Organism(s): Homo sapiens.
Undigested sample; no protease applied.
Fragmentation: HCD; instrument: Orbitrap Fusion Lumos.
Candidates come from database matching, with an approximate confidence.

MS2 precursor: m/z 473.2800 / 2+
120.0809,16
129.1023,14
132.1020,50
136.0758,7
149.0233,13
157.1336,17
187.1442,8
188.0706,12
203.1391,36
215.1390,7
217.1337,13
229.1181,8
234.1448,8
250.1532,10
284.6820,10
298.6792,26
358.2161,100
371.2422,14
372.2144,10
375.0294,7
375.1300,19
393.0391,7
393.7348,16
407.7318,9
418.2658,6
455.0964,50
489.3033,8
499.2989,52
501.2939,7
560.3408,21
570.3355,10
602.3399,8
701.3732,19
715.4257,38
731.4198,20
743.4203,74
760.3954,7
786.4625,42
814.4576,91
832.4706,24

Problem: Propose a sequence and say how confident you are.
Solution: LTRQPFAI
Conf.: secure

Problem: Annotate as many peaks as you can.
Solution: 120.08 (imm(F)), 132.10 (y(1)), 187.14 (a(2)), 203.14 (y(2)), 215.14 (b(2)), 250.15 (b(4) 2+), 298.68 (b(5) 2+), 371.24 (b(3)), 372.21 (b(6) 2+), 407.73 (b(7) 2+), 499.30 (b(4)), 715.43 (a(6)), 731.42 (y(6)), 743.42 (b(6)), 786.46 (a(7)), 814.46 (b(7)), 832.47 (y(7))

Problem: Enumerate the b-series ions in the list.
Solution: b2, b3, b4, b5, b6 and b7.

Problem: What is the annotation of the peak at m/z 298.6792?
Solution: The peak at m/z 298.6792 comes from b(5) 2+, that is, the first 5 residues (LTRQP), charge 2+.

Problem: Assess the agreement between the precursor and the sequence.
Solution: With a calculated m/z of 473.2795, the error comes to +1.2 ppm.